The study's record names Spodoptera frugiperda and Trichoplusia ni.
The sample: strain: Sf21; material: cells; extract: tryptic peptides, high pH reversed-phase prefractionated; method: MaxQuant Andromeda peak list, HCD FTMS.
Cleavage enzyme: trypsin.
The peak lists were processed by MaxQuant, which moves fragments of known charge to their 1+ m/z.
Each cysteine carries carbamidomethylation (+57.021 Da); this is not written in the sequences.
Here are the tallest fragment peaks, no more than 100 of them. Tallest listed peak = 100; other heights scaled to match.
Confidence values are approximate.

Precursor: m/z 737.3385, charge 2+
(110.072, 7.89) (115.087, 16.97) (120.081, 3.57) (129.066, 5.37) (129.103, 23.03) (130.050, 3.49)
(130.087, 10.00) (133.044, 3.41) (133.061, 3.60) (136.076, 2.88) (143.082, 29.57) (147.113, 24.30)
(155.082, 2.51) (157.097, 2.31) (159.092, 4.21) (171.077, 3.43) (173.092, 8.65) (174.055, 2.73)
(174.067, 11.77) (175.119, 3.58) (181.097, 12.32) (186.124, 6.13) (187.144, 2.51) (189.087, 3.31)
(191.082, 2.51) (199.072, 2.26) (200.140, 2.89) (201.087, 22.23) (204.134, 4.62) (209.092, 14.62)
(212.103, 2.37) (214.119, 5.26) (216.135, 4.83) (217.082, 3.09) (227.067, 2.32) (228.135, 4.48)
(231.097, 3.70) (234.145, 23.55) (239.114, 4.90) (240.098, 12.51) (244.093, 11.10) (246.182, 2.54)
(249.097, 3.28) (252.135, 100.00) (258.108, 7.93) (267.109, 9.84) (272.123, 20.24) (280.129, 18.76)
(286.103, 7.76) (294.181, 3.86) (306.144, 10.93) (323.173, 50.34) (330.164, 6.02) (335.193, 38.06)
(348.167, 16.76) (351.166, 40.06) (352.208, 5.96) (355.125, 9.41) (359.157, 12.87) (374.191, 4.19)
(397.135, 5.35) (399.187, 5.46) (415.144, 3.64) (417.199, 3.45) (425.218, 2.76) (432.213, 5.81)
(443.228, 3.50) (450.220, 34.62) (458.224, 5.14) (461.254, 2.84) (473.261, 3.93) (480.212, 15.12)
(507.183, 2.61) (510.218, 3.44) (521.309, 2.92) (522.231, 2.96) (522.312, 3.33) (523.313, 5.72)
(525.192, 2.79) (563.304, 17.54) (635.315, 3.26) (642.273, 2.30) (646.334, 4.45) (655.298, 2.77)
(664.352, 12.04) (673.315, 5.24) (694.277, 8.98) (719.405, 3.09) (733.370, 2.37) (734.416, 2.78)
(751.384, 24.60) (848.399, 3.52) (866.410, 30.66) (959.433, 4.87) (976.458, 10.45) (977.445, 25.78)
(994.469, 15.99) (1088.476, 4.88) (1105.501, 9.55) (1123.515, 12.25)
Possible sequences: {"(pyro)-QPAAEQDSTLDTSK": "almost certain, 99%"}
Modifications: cyclisation to pyroglutamate on the N-terminus
Molecular formula: C60H96N16O27
Monoisotopic mass: 1472.6631 Da
Precursor mass error: -0.4 ppm
Intensity explained: 73%
Order not shown by the fragments: Q1-P2
Ion assignments: 147.113 -> y1; 234.145 -> y2; 335.193 -> y3; 450.220 -> y4; 563.304 -> y5; 664.352 -> y6; 751.384 -> y7; 866.410 -> y8; 994.469 -> y9; 1123.515 -> y10; 209.092 -> b2; 280.129 -> b3; 351.166 -> b4; 480.212 -> b5; 129.103 -> y1-H2O; 130.087 -> y1-NH3; 216.135 -> y2-H2O; 432.213 -> y4-H2O; 733.370 -> y7-H2O; 848.399 -> y8-H2O; 976.458 -> y9-H2O; 977.445 -> y9-NH3; 1105.501 -> y10-H2O; 673.315 -> y13-NH3 2+; 191.082 -> b2-H2O; 181.097 -> a2; 252.135 -> a3; 323.173 -> a4; 115.087 -> int AA-CO; 143.082 -> int AA; 171.077 -> int ST-H2O; 173.092 -> int AE-CO; 189.087 -> int ST; 199.072 -> int DT-H2O; 201.087 -> int AE; 217.082 -> int DT; 240.098 -> int EQ-H2O; 244.093 -> int QD; 258.108 -> int EQ; 272.123 -> int AAE; 330.164 -> int TLD; 417.199 -> int DSTL